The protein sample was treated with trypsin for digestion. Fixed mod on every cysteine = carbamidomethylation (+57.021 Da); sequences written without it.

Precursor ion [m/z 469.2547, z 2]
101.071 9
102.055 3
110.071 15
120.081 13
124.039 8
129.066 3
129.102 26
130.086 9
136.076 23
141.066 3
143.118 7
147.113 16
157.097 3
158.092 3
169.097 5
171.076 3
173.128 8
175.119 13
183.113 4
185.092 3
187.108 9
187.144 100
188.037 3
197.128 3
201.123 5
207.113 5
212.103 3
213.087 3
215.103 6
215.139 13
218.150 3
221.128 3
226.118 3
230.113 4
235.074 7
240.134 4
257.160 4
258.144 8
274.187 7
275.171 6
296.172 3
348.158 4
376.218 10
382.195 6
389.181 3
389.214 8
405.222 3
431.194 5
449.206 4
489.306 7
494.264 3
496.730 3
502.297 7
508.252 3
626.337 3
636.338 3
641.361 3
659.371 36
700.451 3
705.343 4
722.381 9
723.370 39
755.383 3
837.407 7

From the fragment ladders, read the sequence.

For the precursor at m/z 469.2547 in charge state 2+, the neutral mass is 936.495 Da.

With water plus a proton (19.018) as the starting point, the y ladder from the C-terminus reads:
y1 147.113: +128.095 = K
y2 275.171: +128.058 = Q
y3 376.218: +101.047 = T
y4 489.306: +113.088 = L/I
y5 636.338: +147.032 = M(+15.99)
y6 723.370: +87.032 = S
From the last y ion to the intact peptide (MH+): 214.13 = tentatively L/I + T, order unknown

The b ions, taken from the N-terminus, build up from a proton (1.007):
b2 215.139: +214.132 = tentatively L/I + T, order unknown
b4 449.206: +234.067 = tentatively M(+15.99) + S, order unknown

Partial sequence: [214.132]SM[Oxidation]LTQK. L stands for leucine or isoleucine, which have the same mass.

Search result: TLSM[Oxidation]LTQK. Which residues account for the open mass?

TL weighs 214.132, for the gap of 214.132.
Peptide mass: 936.495 Da (calculated).

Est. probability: 99%
Peak assignments:
* 101.07 = imm(Q)
* 129.10 = y1-18
* 130.09 = y1-17
* 147.11 = y1
* 173.13 = int LS-28
* 183.11 = int LS-18
* 187.14 = a2
* 197.13 = b2-18
* 201.12 = int LS
* 212.10 = int TQ-18
* 215.14 = b2
* 230.11 = int TQ
* 235.07 = int SM[Oxidation]
* 257.16 = y2-18
* 258.14 = y2-17
* 275.17 = y2
* 348.16 = int LSM[Oxidation]
* 376.22 = y3
* 431.19 = b4-18
* 449.21 = b4
* 489.31 = y4
* 636.34 = y5
* 659.37 = y6-64
* 723.37 = y6